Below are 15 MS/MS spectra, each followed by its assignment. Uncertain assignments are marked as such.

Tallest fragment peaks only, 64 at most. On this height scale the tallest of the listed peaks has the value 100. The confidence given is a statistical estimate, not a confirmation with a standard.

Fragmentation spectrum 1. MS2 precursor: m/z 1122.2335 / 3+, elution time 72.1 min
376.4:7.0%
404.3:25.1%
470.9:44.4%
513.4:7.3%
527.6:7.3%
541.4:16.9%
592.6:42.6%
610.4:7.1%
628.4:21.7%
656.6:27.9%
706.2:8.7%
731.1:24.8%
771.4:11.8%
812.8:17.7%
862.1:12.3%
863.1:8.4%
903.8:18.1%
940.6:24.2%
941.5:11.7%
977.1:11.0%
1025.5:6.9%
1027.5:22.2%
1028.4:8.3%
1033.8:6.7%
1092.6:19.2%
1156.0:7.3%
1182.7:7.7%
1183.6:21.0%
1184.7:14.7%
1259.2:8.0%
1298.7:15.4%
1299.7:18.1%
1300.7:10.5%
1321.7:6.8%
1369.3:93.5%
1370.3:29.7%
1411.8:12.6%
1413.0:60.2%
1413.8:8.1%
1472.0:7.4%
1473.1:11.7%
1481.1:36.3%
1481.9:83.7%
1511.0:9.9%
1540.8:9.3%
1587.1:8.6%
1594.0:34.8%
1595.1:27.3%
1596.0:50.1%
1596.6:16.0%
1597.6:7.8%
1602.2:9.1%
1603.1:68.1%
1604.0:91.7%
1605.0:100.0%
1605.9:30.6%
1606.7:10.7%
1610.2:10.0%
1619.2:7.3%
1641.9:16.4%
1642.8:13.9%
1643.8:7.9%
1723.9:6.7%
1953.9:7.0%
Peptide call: (tmtpro)-VHSPSGALEEC(mmts)YVTEIDQDK(tmtpro)YAVR at M+1 (prob. 0.85)
Explained intensity: 36%; Residues the ladder does not order: P4-L8, Q18-D19, K20-R24
Peak identities:
ion	m/z
y5	940.6
y7	1183.6
y7 2+	592.6
y8	1298.7
y9	1411.8
y10	1540.8
y11	1641.9
y14 2+	1027.5
y16 2+	1156.0
y23 2+	1481.1
b1	404.3
b2	541.4
b3	628.4
b8 2+	527.6
b9	1182.7
b10 2+	656.6
b11 2+	731.1
b12 2+	812.8
b15 2+	977.1
b16 2+	1033.8
y12-NH3	1723.9
b3-H2O	610.4
a1	376.4
a2	513.4
b7 2+ or y5 2+	470.9
y16 3+ or y10 2+	771.4
b13 2+ or y12-H2O 2+	862.1
y5 isotope	941.5
y7 isotope	1184.7
y11 isotope	1642.8

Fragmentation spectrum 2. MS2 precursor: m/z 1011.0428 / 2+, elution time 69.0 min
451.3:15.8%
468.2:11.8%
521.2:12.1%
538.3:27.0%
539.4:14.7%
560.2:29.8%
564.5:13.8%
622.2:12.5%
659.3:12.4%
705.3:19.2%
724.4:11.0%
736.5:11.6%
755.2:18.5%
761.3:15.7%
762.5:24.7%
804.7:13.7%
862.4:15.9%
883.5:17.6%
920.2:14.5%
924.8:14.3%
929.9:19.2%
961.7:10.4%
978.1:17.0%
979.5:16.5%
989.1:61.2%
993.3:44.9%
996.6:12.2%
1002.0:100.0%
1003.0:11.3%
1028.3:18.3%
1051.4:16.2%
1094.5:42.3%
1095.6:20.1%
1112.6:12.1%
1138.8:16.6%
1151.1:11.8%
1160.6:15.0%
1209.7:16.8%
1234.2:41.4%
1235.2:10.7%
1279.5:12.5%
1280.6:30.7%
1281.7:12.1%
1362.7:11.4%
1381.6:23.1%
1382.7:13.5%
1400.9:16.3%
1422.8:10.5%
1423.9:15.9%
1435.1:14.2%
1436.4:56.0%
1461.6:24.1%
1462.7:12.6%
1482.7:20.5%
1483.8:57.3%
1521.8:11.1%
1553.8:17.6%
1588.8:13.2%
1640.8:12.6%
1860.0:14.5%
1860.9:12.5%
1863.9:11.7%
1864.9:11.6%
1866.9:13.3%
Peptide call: (tmtpro)-QLSEVFETEDSK(tmtpro) at M+1 (prob. 0.30)
Peak identities:
ion	m/z
y1	451.3
y2	538.3
y5	883.5
b4	762.5
b10	1482.7
y2-NH3	521.2
p-H2O 2+	1002.0

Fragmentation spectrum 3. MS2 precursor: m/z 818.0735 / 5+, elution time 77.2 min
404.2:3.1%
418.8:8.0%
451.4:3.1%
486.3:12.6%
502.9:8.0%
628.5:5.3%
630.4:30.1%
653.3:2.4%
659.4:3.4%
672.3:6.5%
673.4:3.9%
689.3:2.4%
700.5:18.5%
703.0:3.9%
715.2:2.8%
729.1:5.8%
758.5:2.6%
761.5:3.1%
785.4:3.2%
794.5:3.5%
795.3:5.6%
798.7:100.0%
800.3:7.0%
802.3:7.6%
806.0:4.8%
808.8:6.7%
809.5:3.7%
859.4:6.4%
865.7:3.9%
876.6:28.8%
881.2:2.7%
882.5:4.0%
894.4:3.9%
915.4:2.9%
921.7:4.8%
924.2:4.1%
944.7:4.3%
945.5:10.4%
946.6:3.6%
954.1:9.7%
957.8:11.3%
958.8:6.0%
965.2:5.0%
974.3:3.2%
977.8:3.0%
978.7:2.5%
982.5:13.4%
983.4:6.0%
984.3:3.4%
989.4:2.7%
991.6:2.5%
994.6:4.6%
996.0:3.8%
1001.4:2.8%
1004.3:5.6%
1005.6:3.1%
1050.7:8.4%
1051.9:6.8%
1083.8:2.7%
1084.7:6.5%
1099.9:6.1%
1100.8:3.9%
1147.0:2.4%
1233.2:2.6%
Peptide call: unknown

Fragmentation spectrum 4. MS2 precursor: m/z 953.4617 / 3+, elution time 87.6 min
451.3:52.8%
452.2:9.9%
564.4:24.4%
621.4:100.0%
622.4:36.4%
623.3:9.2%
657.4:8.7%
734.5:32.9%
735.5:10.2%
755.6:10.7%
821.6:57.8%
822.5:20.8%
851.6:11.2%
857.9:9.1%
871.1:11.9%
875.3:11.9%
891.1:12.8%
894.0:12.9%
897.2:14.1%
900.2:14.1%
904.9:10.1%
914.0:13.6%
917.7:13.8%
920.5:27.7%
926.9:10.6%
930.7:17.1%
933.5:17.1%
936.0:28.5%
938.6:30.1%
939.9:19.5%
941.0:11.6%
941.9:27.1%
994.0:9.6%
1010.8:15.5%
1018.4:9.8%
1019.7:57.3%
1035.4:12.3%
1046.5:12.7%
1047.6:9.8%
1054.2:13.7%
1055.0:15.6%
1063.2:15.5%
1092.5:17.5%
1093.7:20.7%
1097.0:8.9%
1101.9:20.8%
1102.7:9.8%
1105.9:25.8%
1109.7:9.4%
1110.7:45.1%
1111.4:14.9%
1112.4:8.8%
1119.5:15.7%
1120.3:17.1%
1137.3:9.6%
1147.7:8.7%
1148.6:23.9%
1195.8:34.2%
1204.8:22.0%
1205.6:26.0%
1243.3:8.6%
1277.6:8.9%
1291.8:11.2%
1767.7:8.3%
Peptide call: AHEPTYFTVDC(mmts)AEAGQGDVSIGIK(tmtpro) (prob. 0.90)
Explained intensity: 47%; Residues the ladder does not order: A1-V9, D10-A14, G15-Q16, G17-D18
Peak identities:
ion	m/z
y1	451.3
y2	564.4
y3	621.4
y4	734.5
y5	821.6
y6	920.5
y8	1092.5
y10	1277.6
b9	1046.5
b19 2+	1019.7
b20 2+	1063.2
b21 2+	1119.5
b23 2+	1204.8
b21-H2O 2+	1110.7
b16-NH3 2+ or b16-H2O 2+	875.3
y1 isotope	452.2
y3 isotope	622.4
y4 isotope	735.5
y5 isotope	822.5
b9 isotope	1047.6

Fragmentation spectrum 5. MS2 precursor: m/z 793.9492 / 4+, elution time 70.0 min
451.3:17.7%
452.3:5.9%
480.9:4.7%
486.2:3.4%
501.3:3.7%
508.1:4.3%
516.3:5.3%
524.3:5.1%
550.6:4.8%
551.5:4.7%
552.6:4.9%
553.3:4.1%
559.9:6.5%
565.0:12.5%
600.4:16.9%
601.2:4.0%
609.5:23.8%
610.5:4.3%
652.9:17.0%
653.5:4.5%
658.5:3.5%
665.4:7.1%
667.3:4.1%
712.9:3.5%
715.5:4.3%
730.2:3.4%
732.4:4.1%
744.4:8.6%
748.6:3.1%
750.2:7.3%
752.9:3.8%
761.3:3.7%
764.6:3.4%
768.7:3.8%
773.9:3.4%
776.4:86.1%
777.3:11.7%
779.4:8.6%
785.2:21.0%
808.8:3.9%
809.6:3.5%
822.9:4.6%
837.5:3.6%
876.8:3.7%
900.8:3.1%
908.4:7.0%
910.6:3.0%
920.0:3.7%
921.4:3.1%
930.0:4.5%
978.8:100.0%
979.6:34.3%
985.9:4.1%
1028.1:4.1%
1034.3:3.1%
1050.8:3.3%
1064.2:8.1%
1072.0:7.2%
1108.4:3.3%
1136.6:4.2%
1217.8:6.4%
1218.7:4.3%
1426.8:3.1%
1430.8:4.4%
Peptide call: LK(tmtpro)GEIDASVPELEGDLRGPQVDVK(tmtpro) (prob. 0.99)
Explained intensity: 42%; Residues the ladder does not order: L1-E4, I5-S8, P10-L12, D15-R17, G18-Q20, D22-V23
Peak identities:
ion	m/z
y1	451.3
y3	665.4
y4	764.6
y10	1430.8
y11 2+	744.4
y15 2+	978.8
y15 3+	652.9
y16 2+	1028.1
b4	732.4
b9	1217.8
b9 2+	609.5
b12 2+	779.4
b17 2+	1064.2
b9-H2O 2+	600.4
b11-NH3	1426.8
y1 isotope	452.3
b9 isotope	1218.7

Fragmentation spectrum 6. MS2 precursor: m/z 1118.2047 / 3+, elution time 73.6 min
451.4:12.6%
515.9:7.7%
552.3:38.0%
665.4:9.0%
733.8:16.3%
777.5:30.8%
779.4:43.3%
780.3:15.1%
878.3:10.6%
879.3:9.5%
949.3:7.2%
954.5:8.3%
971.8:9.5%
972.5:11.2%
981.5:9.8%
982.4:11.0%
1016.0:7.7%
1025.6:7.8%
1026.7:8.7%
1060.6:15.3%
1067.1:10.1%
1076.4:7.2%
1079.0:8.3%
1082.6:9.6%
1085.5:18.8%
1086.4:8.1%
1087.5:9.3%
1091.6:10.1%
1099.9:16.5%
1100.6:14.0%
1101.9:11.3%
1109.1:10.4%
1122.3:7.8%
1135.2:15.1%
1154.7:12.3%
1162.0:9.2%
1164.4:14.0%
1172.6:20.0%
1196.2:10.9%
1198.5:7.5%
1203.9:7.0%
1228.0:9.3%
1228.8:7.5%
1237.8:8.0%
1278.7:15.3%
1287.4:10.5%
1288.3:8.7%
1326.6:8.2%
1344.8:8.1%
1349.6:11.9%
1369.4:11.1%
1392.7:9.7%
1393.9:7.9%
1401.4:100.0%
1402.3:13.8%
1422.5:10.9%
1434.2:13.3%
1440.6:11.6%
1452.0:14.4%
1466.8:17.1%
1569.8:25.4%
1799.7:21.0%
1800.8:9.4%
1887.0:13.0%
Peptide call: (tmtpro)-DVMSDETNN(deam)EETESPSQEFVNITK(tmtpro) (prob. 0.75); else (tmtpro)-DVMSDETN(deam)NEETESPSQEFVNITK(tmtpro) (prob. 0.20)
These differ only in where the modification sits.
Peak identities (best match):
ion	m/z
y1	451.4
y2	552.3
y3	665.4
y4	779.4
y6	1025.6
y7	1154.7
y10	1466.8
y11 2+	777.5
y16 2+	1079.0
b6	981.5
b7	1082.6
b10	1440.6
b11	1569.8
b13	1799.7
b17 2+	1099.9
b18 2+	1164.4
b19 2+	1237.8
b20 2+	1287.4
b21 2+	1344.8
b22 2+	1401.4
b23 2+	1452.0
b20-H2O 2+	1278.7
y4 isotope	780.3
b13 isotope	1800.8

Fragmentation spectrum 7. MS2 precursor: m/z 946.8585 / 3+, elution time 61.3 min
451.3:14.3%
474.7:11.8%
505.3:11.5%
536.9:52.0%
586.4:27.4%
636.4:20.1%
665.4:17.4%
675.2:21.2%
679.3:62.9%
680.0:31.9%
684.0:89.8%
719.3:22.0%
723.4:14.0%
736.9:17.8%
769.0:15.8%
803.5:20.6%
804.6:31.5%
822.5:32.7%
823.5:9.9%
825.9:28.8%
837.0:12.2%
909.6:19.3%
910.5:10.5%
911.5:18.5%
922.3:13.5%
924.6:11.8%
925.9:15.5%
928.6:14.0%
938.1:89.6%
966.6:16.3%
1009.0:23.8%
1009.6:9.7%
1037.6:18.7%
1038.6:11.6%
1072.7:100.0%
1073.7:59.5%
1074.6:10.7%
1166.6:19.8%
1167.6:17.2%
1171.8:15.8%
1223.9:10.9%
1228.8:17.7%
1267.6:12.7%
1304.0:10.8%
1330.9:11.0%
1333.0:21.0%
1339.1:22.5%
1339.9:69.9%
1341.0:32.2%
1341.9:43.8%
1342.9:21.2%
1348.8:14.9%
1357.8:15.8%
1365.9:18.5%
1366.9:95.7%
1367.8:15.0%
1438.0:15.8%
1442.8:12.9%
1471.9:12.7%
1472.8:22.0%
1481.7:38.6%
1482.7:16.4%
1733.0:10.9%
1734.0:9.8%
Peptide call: (tmtpro)-SLMSVSGAETVN(deam)GEVPATPVK(tmtpro)R (prob. 0.99)
Explained intensity: 51%; Residues the ladder does not order: S1-L2, G13-E14, P16-T18, P19-K21
Peak identities:
ion	m/z
y4	803.5
y7	1072.7
y7 2+	536.9
y8	1171.8
y8 2+	586.4
y10	1357.8
y10 2+	679.3
y11	1472.8
y11 2+	736.9
y13 2+	837.0
y17 2+	1009.0
b2	505.3
b3	636.4
b4	723.4
b5	822.5
b6	909.6
b7	966.6
b8	1037.6
b9	1166.6
b10	1267.6
b11 2+	684.0
b12	1481.7
b21 2+	1333.0
b5-H2O	804.6
b11-H2O	1348.8
b5 isotope	823.5
b6 isotope	910.5
b8 isotope	1038.6
y7 isotope	1073.7
b12 isotope	1482.7

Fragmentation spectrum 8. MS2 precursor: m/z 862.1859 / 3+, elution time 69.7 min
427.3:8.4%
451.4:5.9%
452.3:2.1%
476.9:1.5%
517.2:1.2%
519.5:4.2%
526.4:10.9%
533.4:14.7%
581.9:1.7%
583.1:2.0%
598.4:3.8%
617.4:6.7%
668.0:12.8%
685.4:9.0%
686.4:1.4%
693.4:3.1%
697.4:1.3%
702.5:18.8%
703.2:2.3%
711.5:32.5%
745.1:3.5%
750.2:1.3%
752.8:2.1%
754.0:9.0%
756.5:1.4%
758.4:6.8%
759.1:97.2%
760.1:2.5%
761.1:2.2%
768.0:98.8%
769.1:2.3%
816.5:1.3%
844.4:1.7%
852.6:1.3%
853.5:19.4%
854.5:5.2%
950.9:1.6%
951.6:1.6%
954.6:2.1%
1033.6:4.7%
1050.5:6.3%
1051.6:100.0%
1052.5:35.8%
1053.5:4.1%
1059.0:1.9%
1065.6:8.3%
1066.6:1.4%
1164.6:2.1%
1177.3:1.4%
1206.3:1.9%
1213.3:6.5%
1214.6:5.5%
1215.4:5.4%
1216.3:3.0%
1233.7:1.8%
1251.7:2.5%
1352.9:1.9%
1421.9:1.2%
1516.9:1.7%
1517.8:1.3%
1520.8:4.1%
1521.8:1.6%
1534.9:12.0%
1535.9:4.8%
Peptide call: unassigned

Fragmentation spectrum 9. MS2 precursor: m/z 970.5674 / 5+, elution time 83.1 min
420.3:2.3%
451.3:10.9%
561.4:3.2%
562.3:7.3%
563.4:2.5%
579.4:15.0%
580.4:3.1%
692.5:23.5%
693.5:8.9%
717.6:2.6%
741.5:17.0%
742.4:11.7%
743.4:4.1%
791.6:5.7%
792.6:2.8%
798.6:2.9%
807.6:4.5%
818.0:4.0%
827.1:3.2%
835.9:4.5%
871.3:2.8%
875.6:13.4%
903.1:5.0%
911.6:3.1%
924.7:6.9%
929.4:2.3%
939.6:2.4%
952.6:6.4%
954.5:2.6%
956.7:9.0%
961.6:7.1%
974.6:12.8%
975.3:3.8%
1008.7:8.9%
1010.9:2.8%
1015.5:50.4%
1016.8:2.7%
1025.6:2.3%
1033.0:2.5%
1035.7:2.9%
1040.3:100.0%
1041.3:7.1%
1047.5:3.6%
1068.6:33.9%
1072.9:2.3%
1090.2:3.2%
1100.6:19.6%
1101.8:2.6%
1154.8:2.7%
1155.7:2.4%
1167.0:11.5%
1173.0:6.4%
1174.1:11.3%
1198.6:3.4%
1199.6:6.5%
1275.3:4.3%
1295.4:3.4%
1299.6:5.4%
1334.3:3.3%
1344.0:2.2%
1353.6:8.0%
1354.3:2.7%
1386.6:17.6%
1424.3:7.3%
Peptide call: (tmtpro)-DIK(tmtpro)PQLELIEDEEK(tmtpro)LK(tmtpro)ETEPVEAYVIQK(tmtpro) at M+1 (prob. 0.95)
Explained intensity: 20%; Residues the ladder does not order: I2-E19, P20-V21
Peak identities:
ion	m/z
y1	451.3
y2	579.4
y3	692.5
y4	791.6
y5	954.5
y6	1025.6
y7	1154.8
b1	420.3
b19 3+	1167.0
y2-H2O	561.4
y6-NH3	1008.7
b15 2+ or b24 3+	1353.6
y2 isotope	580.4
y3 isotope	693.5
y4 isotope	792.6
y7 isotope	1155.7

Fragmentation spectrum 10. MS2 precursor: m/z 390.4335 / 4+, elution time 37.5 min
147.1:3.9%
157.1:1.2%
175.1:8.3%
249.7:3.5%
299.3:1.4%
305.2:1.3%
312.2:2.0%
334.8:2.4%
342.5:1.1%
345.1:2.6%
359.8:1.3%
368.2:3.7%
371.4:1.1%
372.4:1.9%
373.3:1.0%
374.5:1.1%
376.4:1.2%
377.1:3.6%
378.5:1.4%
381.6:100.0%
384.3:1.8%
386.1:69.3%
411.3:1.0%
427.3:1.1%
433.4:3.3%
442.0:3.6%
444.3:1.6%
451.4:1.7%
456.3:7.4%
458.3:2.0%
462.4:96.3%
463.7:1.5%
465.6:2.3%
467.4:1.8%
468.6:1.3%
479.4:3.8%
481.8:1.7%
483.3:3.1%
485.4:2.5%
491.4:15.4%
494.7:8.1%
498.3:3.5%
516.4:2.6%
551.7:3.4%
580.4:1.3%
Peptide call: SSSEHC(mmts)TLAVSVHR (prob. 0.99)
Explained intensity: 55%; Residues the ladder does not order: S2-H5, T7-L8, A9-V10, S11-V12, H13-R14
Peak identities:
ion	m/z
y2	312.2
y4	498.3
y4 2+	249.7
y6 2+	334.8
y8 2+	442.0
y9 2+	516.4
y13 3+	491.4
a2	147.1
y1 or b2	175.1
y12 3+ or b13 3+	462.4
p-H2O 4+	386.1

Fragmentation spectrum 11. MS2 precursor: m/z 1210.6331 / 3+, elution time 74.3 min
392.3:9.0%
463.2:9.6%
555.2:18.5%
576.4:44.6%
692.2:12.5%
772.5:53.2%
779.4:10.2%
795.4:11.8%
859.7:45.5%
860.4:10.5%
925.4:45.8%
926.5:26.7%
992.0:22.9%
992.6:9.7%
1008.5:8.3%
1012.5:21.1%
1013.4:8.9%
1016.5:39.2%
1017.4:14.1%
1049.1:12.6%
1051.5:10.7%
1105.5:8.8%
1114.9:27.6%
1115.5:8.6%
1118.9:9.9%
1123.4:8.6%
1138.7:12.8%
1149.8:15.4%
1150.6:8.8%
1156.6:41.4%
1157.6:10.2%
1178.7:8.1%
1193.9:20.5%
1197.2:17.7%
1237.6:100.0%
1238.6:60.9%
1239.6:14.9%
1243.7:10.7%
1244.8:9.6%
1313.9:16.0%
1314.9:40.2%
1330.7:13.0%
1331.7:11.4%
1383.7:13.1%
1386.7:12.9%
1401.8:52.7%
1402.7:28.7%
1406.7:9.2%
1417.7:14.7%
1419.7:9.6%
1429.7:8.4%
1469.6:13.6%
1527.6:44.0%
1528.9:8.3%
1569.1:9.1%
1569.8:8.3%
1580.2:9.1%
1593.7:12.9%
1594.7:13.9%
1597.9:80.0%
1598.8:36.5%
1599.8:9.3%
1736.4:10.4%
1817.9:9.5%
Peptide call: (tmtpro)-SALPVSPSISSAPVPVEIENLPQSPGTDQHDR at M+1 (prob. 0.90)
Explained intensity: 71%; Residues the ladder does not order: A2-L3, P4-V5, P7-I9, P13-V14, P15-I18, E19-L21, P22-Q23, P25-D28, Q29-R32
Peak identities:
ion	m/z
y4	555.2
y8	925.4
y9	1012.5
y11	1237.6
y14	1593.7
y18 2+	1016.5
y20 2+	1114.9
y22 2+	1193.9
y29 2+	1527.6
b1	392.3
b3	576.4
b5	772.5
b6	859.7
b9	1156.6
b10	1243.7
b11	1330.7
b12	1401.8
b14	1597.9
b21 2+	1197.2
y10-NH3	1123.4
y20-H2O 2+	1105.5
b9-H2O	1138.7
b28-H2O 2+	1528.9
b2 or y8 2+	463.2
y8 isotope	926.5
y9 isotope	1013.4
b9 isotope	1157.6
y11 isotope	1238.6
b10 isotope	1244.8
b11 isotope	1331.7
b12 isotope	1402.7
y14 isotope	1594.7
b14 isotope	1598.8

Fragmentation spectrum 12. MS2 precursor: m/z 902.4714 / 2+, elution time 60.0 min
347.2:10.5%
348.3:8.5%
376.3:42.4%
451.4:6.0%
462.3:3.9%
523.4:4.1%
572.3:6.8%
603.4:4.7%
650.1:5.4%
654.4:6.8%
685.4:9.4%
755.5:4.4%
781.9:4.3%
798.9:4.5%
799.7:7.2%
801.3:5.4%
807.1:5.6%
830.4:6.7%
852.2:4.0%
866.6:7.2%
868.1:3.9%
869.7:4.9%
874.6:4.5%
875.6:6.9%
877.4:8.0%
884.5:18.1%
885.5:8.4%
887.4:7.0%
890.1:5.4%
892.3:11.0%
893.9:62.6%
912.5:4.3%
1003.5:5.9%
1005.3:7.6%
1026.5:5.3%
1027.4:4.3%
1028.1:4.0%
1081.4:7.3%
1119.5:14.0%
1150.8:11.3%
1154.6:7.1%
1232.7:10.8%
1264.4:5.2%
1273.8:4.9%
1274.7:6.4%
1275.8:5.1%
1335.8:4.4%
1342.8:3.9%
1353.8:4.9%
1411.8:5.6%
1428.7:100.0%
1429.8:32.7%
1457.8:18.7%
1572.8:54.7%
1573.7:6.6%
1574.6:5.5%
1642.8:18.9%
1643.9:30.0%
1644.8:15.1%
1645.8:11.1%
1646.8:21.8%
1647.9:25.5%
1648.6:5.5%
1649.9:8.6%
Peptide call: (tmtpro)-APVLNLNQGMDN(deam)GR (prob. 0.99)
Explained intensity: 56%; Residues the ladder does not order: P2-V3, G9-M10, G13-R14
Peak identities:
ion	m/z
y3	347.2
y4	462.3
y8	892.3
y9	1005.3
y10	1119.5
y11	1232.7
y13	1428.7
b1	376.3
b3	572.3
b4	685.4
b6	912.5
b7	1026.5
b8	1154.6
b10	1342.8
b11	1457.8
b12	1572.8
a6	884.5
p-H2O 2+	893.9
b7 isotope	1027.4
y13 isotope	1429.8
b12 isotope	1573.7

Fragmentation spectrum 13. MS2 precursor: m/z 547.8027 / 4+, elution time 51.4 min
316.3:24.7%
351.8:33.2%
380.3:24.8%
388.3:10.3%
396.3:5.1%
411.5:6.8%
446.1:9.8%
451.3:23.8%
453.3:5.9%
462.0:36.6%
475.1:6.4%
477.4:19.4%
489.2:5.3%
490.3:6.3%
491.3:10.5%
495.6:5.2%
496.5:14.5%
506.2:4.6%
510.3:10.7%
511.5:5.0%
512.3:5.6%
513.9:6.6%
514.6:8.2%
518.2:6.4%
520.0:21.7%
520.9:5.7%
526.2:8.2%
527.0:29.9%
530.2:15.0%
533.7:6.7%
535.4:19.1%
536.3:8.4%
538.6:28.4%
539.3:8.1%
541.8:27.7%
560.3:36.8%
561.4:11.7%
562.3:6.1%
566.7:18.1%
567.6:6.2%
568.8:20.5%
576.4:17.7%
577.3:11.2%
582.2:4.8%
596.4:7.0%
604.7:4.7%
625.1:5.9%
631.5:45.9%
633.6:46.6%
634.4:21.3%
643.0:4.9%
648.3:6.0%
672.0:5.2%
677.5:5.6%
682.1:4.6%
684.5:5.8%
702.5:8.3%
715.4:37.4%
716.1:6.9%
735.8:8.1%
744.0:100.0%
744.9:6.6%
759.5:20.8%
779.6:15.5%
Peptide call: (tmtpro)-ALAAAGYDVEK(tmtpro)N(deam)NSR (prob. 0.65); else (tmtpro)-ALAAAGYDVEK(tmtpro)NN(deam)SR (prob. 0.30)
These differ only in where the modification sits.
Peak identities (best match):
ion	m/z
y4	491.3
y6 2+	527.0
y7 2+	576.4
y9 2+	715.4
y10 2+	744.0
y10 3+	496.5
y11 2+	779.6
b2	489.2
b3	560.3
b4	631.5
b5	702.5
b6	759.5
b7 2+	462.0
b9 2+	568.8
b10 2+ or y8 2+	633.6
b3 isotope	561.4

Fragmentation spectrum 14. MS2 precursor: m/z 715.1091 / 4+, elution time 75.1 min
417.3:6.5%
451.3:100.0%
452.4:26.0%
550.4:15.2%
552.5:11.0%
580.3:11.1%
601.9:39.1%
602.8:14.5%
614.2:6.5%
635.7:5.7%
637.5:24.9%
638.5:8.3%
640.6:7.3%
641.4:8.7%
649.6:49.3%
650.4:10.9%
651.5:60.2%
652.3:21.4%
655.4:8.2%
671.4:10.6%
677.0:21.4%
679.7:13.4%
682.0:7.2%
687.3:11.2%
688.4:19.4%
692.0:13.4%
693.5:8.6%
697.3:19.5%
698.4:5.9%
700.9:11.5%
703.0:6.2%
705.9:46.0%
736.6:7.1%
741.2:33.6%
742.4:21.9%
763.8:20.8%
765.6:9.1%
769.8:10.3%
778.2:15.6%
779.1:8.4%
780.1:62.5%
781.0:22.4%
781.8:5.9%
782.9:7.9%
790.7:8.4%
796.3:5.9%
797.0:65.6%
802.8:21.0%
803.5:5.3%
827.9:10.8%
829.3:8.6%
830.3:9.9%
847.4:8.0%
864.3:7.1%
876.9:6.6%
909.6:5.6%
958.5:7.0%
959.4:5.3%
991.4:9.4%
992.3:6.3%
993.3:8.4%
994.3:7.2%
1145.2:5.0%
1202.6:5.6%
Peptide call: (tmtpro)-DGSC(mmts)GVAYVVQEPGDYEVSVK(tmtpro) at M+2 (prob. 0.99)
Explained intensity: 40%; Residues the ladder does not order: D1-A7, Q11-E12, P13-E17
Peak identities:
ion	m/z
y1	451.3
y2	550.4
y3	637.5
y4	736.6
y9 2+	649.6
y11 2+	778.2
y13 2+	876.9
y14 2+	958.5
b9	1202.6
b9 2+	601.9
b10 2+	651.5
b12 2+	780.1
y1 isotope	452.4
y3 isotope	638.5

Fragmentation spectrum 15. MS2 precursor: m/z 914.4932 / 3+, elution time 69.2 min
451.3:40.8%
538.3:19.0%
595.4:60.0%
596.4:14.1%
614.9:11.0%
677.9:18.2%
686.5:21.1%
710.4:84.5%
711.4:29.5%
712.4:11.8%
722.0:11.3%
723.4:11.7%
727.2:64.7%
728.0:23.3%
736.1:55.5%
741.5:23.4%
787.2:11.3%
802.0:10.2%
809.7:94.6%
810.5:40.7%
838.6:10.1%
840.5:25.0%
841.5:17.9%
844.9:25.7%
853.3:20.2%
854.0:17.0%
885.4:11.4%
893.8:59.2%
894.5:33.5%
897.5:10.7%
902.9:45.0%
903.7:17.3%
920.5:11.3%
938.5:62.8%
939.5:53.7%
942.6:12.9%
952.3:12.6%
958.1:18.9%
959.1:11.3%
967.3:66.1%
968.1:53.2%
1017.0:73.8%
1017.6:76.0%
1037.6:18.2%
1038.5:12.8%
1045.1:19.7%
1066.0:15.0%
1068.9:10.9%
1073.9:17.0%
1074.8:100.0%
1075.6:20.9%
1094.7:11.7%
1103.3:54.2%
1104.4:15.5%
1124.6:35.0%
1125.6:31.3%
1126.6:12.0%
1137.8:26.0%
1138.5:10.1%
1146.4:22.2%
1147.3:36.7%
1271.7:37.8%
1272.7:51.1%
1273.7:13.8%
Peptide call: (tmtpro)-VHTVVASNN(deam)GSVFSVEVDGSK(tmtpro) (prob. 0.85); else (tmtpro)-VHTVVASN(deam)NGSVFSVEVDGSK(tmtpro) (prob. 0.15)
These differ only in where the modification sits.
Explained intensity: 48%; Residues the ladder does not order: V1-V4, A6-V12
Peak identities (best match):
ion	m/z
y1	451.3
y2	538.3
y3	595.4
y4	710.4
y6	938.5
y7	1037.6
y8	1124.6
y9	1271.7
b4	741.5
b5	840.5
b12 2+	736.1
b13 2+	809.7
b14 2+	853.3
b15 2+	902.9
b16 2+	967.3
b17 2+	1017.0
b20 2+	1146.4
y6-H2O	920.5
y16-H2O 2+	942.6
b4-H2O	723.4
b8-H2O	1094.7
b16-H2O 2+	958.1
y3 isotope	596.4
y4 isotope	711.4
y7 isotope	1038.5
y8 isotope	1125.6

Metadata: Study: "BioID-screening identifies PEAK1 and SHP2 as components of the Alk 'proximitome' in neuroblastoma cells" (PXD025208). The sample was prepared from Homo sapiens. Sample conditions: strain: neuroblastoma cell line expressing inducible ALK-BirA*; material: cells; extract: streptavidin pull-down of biotinylated proteins. Enzyme: trypsin. Acquisition: CID on Orbitrap Fusion Lumos. MS2 resolution: low (0.5 m/z tolerance).